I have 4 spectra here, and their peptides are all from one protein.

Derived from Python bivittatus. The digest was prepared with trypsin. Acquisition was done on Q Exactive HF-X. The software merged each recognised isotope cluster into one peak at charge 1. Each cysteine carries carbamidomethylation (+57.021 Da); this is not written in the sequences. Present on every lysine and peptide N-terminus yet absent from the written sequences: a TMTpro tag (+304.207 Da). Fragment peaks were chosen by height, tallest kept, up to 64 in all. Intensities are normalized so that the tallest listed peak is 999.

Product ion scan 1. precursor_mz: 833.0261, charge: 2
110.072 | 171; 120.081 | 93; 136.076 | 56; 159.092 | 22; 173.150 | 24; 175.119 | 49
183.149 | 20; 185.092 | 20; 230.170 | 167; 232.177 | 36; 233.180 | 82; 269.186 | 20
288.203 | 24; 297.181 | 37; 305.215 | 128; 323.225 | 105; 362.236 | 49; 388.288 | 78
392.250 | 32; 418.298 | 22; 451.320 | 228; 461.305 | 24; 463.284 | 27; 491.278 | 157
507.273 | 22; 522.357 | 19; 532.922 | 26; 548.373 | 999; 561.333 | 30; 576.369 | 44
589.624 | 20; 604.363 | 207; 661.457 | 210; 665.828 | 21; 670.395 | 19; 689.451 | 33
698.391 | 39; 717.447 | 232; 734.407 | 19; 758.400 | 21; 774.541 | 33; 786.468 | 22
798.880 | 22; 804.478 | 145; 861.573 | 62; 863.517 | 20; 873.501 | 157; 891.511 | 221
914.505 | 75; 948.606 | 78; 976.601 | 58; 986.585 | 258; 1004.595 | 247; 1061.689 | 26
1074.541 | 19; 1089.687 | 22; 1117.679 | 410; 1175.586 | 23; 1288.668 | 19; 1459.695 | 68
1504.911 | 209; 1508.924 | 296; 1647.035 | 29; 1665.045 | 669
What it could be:
#1 GELLSSILPK | very high
Peak annotations:
intact tag 305.22
b1 362.24
y1 451.32
a2 463.28
b2 491.28
y2 548.37
a3 576.37
b3 604.36
y3 661.46
a4 689.45
b4 717.45
y4 774.54
b5-H2O 786.47
b5 804.48
y5 861.57
a6 863.52
b6-H2O 873.50
b6 891.51
y6 948.61
a7 976.60
b7-H2O 986.59
b7 1004.60
y7 1061.69
a8 1089.69
b8 1117.68
precursor 1665.05

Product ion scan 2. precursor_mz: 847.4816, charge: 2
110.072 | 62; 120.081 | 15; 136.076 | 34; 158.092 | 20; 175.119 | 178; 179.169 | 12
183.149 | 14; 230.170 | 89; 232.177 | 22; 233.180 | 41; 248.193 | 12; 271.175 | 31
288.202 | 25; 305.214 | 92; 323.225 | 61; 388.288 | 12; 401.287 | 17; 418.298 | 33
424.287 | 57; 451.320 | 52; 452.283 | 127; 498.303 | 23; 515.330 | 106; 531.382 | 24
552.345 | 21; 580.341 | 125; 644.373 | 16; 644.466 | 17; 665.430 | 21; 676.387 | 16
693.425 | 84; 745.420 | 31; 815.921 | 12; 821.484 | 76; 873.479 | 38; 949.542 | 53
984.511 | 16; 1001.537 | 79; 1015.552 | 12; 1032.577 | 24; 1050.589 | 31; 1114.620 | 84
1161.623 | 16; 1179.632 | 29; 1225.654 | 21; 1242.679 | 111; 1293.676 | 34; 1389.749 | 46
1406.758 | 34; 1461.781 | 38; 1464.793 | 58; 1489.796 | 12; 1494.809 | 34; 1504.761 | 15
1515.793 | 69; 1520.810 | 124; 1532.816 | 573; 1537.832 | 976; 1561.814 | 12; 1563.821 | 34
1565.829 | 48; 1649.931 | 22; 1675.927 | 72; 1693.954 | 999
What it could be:
#1 FQIQQTENIIR | very high
Peak annotations:
F immonium 120.08
y1-NH3 158.09
y1 175.12
y2-NH3 271.18
y2 288.20
intact tag 305.21
y3 401.29
a1 424.29
b1 452.28
y4-NH3 498.30
y4 515.33
a2 552.35
b2 580.34
y5 644.37
a3 665.43
b3 693.43
y6 745.42
b4 821.48
y7 873.48
b5 949.54
y8-NH3 984.51
y8 1001.54
b6-H2O 1032.58
b6 1050.59
y9 1114.62
b7-H2O 1161.62
b7 1179.63
y10-NH3 1225.65
y10 1242.68
b8 1293.68
b9 1406.76
precursor 1693.95

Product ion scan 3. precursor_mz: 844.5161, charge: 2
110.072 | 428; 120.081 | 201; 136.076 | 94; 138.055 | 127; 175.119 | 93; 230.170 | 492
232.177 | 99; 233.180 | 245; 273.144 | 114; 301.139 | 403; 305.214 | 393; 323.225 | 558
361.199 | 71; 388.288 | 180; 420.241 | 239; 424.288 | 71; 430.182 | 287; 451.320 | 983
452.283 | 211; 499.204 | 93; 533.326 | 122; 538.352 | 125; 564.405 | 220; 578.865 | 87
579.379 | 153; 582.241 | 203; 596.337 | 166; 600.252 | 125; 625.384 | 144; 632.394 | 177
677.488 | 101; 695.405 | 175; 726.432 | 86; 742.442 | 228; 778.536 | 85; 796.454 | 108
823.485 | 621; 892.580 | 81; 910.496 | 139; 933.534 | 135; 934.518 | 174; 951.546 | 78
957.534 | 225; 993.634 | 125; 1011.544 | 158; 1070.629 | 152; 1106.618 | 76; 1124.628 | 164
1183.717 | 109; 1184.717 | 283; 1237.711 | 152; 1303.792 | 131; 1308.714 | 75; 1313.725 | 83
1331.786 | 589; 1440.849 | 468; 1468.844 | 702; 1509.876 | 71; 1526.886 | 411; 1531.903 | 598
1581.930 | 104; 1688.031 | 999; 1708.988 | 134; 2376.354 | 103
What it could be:
#1 FGSVTNTLLK | very high
Peak annotations:
F immonium 120.08
intact tag 305.21
a1 424.29
y1 451.32
b1 452.28
y2 564.41
b3 596.34
y3 677.49
b4 695.41
y4 778.54
b5 796.45
y5 892.58
b6 910.50
y6 993.63
b7 1011.54
b8-H2O 1106.62
b8 1124.63
b9 1237.71
precursor 1688.03

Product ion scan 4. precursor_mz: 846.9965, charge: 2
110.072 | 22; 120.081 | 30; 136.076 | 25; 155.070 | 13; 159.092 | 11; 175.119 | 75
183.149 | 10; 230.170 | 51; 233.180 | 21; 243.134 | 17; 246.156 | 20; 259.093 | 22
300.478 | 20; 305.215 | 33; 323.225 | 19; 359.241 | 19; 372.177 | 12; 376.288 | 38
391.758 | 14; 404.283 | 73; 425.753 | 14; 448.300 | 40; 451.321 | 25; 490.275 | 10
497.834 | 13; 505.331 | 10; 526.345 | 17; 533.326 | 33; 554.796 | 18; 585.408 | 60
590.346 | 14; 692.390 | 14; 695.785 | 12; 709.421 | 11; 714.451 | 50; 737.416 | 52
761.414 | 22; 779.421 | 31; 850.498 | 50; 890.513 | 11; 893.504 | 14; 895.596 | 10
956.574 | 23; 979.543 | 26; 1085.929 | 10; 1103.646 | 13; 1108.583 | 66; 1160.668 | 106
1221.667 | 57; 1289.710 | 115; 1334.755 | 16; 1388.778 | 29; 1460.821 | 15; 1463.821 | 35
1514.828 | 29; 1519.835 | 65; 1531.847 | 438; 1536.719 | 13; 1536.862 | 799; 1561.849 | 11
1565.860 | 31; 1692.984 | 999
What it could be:
#1 VEGFLEELLLAR | very high
Peak annotations:
F immonium 120.08
y1 175.12
y2 246.16
intact tag 305.22
y3 359.24
internal LEE 372.18
a1 376.29
b1 404.28
a2 505.33
b2 533.33
y5 585.41
b3 590.35
a4 709.42
y6 714.45
b4 737.42
b5 850.50
y8 956.57
b6 979.54
y9 1103.65
b7 1108.58
y10 1160.67
b8 1221.67
y11 1289.71
b9 1334.76
precursor 1692.98

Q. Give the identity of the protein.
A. Nesprin-1 isoform X2 (SYNE1, A0A9F5IQ97).